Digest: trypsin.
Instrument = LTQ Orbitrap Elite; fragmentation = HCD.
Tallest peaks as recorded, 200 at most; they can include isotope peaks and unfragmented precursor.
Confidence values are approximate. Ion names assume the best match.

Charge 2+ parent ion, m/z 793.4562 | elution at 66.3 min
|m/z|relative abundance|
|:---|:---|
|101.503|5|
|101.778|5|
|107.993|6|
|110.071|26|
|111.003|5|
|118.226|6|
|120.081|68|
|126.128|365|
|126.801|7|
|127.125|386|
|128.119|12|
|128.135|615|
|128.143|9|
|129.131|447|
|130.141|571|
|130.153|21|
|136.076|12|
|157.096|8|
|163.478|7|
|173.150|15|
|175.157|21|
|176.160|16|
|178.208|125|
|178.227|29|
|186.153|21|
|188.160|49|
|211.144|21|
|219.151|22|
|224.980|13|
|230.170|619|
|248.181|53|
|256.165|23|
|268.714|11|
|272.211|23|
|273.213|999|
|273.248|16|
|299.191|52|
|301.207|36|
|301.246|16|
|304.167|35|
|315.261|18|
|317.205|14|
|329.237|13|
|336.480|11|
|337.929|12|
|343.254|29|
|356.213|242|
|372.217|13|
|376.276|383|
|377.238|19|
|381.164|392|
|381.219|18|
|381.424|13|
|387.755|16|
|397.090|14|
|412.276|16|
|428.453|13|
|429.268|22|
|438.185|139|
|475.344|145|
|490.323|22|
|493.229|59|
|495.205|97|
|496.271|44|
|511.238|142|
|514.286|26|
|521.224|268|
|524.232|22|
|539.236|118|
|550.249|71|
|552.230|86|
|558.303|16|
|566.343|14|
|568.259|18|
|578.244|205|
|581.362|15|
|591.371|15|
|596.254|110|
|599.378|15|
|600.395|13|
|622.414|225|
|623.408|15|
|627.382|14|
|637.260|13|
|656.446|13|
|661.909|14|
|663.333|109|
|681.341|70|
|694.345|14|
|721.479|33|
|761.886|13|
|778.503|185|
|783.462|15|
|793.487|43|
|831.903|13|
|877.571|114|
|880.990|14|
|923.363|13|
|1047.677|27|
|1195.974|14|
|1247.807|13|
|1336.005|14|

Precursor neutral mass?
Neutral mass: 1584.898 Da; formula: (m/z − 1.00728) × 2.

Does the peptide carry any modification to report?
Yes. Reportable: a TMT 6/10/11-plex tag on the N-terminus, trioxidation on C1 and a TMT 6/10/11-plex tag on K11.

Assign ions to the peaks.
imm F at 120.08; reporter at 126.13; reporter at 127.13; reporter at 128.14; reporter at 128.14; reporter at 129.13; reporter at 130.14; internal-VG at 157.10; whole tag at 230.17; internal-VGV at 256.17; internal-GVF at 304.17; y1 at 376.28; b1 at 381.16; b2 at 438.19; y2 at 475.34; a3 at 511.24; b3-H2O at 521.22; b3 at 539.24; a4 at 568.26; b4-H2O at 578.24; b4 at 596.25; y3 at 622.41; y4 at 721.48; y5 at 778.50; y6 at 877.57; y8 at 1047.68

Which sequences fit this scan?
1. (tmt)-C(triox)GTGIVGVFVK(tmt) - fairly confident, 90%

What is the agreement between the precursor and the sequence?
Taking 793.4548 as the calculated m/z, the error equals +1.7 ppm.

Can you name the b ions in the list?
b1, b2, b3 and b4.